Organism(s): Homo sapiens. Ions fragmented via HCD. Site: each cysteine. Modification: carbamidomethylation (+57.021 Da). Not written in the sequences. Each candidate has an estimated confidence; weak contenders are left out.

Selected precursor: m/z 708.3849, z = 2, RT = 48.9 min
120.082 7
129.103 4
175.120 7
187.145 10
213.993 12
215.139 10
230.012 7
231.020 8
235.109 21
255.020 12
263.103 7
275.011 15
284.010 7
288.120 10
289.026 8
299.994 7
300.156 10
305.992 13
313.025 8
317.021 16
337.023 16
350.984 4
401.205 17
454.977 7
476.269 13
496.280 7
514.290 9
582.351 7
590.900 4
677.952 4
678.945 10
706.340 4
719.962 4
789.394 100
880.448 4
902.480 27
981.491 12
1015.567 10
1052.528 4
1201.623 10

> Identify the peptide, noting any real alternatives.
LTGELLPTDGMIR
Posterior probability: 99%

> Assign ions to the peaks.
- y1, 175.120
- a2, 187.145
- b2, 215.139
- TGE internal, 288.120
- GEL internal, 300.156
- b4, 401.205
- y4, 476.269
- b5-H2O, 496.280
- b5, 514.290
- y7, 789.394
- y8, 902.480
- y9, 1015.567
- y11, 1201.623

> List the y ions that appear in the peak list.
y1, y4, y7, y8, y9 and y11.

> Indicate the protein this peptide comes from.
ATP-binding cassette sub-family F member 2 (ABCF2, Q9UG63), residues 443 to 455.

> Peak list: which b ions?
b2, b4 and b5.